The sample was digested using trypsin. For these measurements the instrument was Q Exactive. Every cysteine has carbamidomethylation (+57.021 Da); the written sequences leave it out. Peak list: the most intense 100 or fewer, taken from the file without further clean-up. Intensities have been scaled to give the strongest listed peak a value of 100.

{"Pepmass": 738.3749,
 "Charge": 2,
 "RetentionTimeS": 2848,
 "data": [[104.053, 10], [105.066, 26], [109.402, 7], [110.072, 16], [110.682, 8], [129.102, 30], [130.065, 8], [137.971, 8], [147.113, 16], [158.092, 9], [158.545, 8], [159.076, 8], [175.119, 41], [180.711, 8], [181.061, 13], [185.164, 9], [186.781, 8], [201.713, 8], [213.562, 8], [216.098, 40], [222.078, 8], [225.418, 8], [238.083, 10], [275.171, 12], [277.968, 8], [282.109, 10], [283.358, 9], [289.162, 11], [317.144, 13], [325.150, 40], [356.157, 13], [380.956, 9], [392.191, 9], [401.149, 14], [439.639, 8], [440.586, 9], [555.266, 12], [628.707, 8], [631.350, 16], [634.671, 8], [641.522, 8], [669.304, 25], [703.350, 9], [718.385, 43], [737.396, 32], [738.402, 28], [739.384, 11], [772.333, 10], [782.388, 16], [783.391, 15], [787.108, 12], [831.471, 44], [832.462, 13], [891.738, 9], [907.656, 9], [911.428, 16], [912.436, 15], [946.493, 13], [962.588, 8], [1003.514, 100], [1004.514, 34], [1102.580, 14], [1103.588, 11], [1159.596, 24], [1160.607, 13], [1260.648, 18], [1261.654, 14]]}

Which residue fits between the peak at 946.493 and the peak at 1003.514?
The gap equals 57.021 and corresponds to glycine (G), which has a residue mass of 57.021.

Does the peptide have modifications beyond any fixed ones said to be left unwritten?
No, none to report.

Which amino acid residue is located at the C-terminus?
R (arginine).

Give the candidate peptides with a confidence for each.
SQTGVGDLSTQNIR
Conf.: 99%
Other possibilities: none found

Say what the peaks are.
y1-17 at 158.092, int(TG) at 159.076, y1 at 175.119, b2 at 216.098, b3 at 317.144, b4-18 at 356.157, y5 at 631.350, y6 at 718.385, y7 at 831.471, y8 at 946.493, y9 at 1003.514, y9 isotope at 1004.514, y10 at 1102.580, y10 isotope at 1103.588, y11 at 1159.596, y11 isotope at 1160.607, y12 at 1260.648, y12 isotope at 1261.654